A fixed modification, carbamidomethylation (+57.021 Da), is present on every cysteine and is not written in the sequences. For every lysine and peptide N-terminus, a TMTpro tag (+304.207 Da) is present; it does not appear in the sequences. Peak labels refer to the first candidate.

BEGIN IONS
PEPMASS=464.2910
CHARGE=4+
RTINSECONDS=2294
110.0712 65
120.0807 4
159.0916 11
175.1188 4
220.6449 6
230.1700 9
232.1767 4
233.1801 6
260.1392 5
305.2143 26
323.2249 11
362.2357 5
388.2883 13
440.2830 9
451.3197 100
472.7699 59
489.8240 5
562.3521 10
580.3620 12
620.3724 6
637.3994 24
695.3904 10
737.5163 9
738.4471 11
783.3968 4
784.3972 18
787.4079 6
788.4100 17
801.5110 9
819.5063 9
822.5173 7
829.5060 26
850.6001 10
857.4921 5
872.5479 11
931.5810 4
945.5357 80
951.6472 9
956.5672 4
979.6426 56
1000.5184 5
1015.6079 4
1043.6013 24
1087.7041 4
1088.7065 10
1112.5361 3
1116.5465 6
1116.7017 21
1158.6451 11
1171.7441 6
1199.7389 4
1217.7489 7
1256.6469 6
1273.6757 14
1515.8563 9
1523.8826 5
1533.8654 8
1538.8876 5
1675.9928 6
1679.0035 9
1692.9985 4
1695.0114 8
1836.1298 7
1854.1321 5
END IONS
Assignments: 451.3197 y1 | 637.3994 y2 | 738.4471 y3 | 737.5163 b1 | 850.6001 b2 | 979.6426 b3 | 1116.7017 b4 | 1217.7489 b5 | 620.3724 y2-NH3 | 857.4921 y4-H2O | 1199.7389 b5-H2O | 951.6472 a3 | 1088.7065 a4 | 1854.1321 p | 110.0712 Imm-H | 159.0916 Imm-W | 305.2143 intact tag
Match: KLEHTWK (99%)
Modified residues: only the fixed ones; Molecular formula: C68[13C]21H143N15[15N]6O20; Calculated mass: 1853.1345 Da; Precursor mass error: +0.2 ppm; Matched intensity: 43%; From protein: Phosphatidylinositol 4-phosphate 5-kinase type-1 gamma (Pip5k1c, Q5I6B8); Protein positions: 408-414; Species: Rattus norvegicus; Residues the ladder does not order: none

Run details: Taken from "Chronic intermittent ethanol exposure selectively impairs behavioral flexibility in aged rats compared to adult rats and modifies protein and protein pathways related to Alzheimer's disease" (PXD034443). Species: Rattus norvegicus. Experimental condition: material: hippocampus; time: aged (70 weeks old at start); tmt mix: ethanol gavage and water gavage rats; fraction: 17. The protein sample was treated with trypsin for digestion. Data were collected on Q Exactive HF.